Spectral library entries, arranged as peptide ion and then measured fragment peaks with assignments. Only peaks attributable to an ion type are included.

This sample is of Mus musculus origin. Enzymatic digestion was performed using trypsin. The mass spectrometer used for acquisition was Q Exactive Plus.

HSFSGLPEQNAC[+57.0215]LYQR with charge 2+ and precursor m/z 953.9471
MZ: 136.08 abundance: 26 ion: imm(Y)
MZ: 175.12 abundance: 61 ion: y1
MZ: 197.10 abundance: 35 ion: a2
MZ: 207.09 abundance: 25 ion: b2-H2O
MZ: 225.10 abundance: 420 ion: b2
MZ: 235.11 abundance: 24 ion: internal SF
MZ: 303.18 abundance: 53 ion: y2
MZ: 354.15 abundance: 25 ion: b3-H2O
MZ: 372.17 abundance: 77 ion: b3
MZ: 441.19 abundance: 25 ion: b4-H2O
MZ: 459.20 abundance: 34 ion: b4
MZ: 466.24 abundance: 31 ion: y3
MZ: 498.21 abundance: 42 ion: b5-H2O
MZ: 516.22 abundance: 92 ion: b5
MZ: 540.24 abundance: 21 ion: b10-H2O++
MZ: 579.33 abundance: 28 ion: y4
MZ: 601.31 abundance: 218 ion: a6
MZ: 611.29 abundance: 142 ion: b6-H2O
MZ: 629.30 abundance: 310 ion: b6
MZ: 639.80 abundance: 74 ion: y10++
MZ: 739.36 abundance: 35 ion: y5
MZ: 810.40 abundance: 35 ion: y6
MZ: 924.44 abundance: 54 ion: y7
MZ: 944.94 abundance: 223 ion: prec-H2O++
MZ: 1052.49 abundance: 88 ion: y8
MZ: 1181.54 abundance: 34 ion: y9
MZ: 1261.57 abundance: 29 ion: y10-NH3
MZ: 1278.59 abundance: 999 ion: y10
MZ: 1391.66 abundance: 94 ion: y11
MZ: 1448.70 abundance: 140 ion: y12
MZ: 1535.72 abundance: 217 ion: y13
MZ: 1682.80 abundance: 276 ion: y14
MZ: 1769.82 abundance: 206 ion: y15
P(correct): 99%